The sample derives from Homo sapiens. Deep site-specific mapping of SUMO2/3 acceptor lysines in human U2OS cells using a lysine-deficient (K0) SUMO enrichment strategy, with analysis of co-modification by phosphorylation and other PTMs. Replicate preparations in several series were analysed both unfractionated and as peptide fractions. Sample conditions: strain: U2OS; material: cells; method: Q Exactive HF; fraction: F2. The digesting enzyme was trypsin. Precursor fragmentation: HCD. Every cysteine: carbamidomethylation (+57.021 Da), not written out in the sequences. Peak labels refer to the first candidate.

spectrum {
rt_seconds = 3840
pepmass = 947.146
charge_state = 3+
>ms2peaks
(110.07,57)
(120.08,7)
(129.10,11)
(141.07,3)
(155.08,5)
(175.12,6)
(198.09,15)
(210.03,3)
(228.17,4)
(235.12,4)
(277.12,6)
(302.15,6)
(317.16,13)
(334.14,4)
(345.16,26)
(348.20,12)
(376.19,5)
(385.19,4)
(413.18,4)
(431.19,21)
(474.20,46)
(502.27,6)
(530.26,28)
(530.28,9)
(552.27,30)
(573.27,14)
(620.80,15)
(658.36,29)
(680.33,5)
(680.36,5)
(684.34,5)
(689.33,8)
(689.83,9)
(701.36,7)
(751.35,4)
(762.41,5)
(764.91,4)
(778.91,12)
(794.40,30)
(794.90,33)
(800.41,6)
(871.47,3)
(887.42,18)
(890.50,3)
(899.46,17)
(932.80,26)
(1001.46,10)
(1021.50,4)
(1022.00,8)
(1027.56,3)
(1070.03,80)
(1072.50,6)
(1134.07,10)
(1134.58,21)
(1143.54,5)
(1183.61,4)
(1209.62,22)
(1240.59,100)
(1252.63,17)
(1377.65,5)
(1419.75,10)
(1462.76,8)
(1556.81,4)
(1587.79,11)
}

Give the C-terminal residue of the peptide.
That is arginine (R).

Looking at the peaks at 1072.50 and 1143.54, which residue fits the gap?
Peak-to-peak difference 71.04; matches alanine (A), residue mass 71.04.

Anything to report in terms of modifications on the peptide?
Yes. The peptide carries the following: carbamylation on the N-terminus.

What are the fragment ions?
175.12 → y(1)
530.28 → y(4)
887.42 → y(7)
1001.46 → y(8)
1072.50 → y(9)
1143.54 → y(10)
1240.59 → y(11)
620.80 → y(11)++
1377.65 → y(12)
689.33 → y(12)++
1587.79 → y(14)
794.40 → y(14)++
1021.50 → y(18)++
1070.03 → y(19)++
1134.07 → y(20)++
1183.61 → y(21)++
141.07 → b(1)
198.09 → b(2)
345.16 → b(3)
474.20 → b(4)
573.27 → b(5)
701.36 → b(6)
1252.63 → b(11)
1462.76 → b(13)
800.41 → b(14)++
680.33 → y(12)-H2O++
684.34 → b(6)-NH3
317.16 → a(3)
228.17 → int VK
235.12 → int HP
277.12 → int FE
334.14 → int GFE
348.20 → int PLH
376.19 → int FEV
552.27 → int PPELD
110.07 → Imm-H
120.08 → Imm-F
689.83 → y(12)++ iso1
794.90 → y(14)++ iso1
1022.00 → y(18)++ iso1
1134.58 → y(20)++ iso1

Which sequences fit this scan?
1. [Carbamyl]-PGFEVKPPELDPLHPAANPMEHFAR 0.99

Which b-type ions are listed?
b1, b2, b3, b4, b5, b6, b11, b13 and b14.

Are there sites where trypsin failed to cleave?
The peptide contains none.